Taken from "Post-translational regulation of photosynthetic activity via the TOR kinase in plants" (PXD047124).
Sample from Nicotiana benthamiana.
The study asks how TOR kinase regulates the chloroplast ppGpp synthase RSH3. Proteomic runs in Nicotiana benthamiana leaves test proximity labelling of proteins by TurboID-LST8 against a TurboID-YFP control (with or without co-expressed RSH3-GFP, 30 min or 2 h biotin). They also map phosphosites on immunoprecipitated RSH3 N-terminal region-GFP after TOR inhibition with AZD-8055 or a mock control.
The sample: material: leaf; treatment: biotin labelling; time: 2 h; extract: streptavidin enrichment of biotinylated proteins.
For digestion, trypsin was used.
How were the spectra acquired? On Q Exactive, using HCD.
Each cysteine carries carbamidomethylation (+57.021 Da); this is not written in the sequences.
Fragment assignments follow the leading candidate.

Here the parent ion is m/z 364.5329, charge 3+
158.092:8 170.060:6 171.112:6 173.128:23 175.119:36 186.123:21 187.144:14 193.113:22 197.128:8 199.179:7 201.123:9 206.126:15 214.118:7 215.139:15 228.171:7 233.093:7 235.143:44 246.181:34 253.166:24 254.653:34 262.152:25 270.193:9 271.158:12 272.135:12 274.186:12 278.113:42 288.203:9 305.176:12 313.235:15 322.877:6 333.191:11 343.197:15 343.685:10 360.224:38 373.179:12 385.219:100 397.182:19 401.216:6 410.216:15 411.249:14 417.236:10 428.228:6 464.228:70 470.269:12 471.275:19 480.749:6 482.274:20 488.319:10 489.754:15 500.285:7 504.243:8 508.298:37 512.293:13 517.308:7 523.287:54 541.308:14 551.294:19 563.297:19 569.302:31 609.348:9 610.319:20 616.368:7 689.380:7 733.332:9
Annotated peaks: 246.181 y2+ | 360.224 y3+ | 523.287 y4+ | 610.319 y5+ | 489.754 y8++ | 270.193 b2+ | 385.219 b3+ | 193.113 b3++ | 482.274 b4+ | 569.302 b5+ | 228.171 y2-H2O+ | 343.197 y3-NH3+ | 480.749 y8-H2O++ | 253.166 b2-NH3+ | 551.294 b5-H2O+ | 541.308 a5+
Match: IRDPSYNVK (99%)
Mods: none
Monoisotopic mass: 1090.5771 Da
Share of listed intensity explained: 37%
Bond coverage: 7 of 8
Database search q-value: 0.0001
Measured neutral mass: 1090.577 Da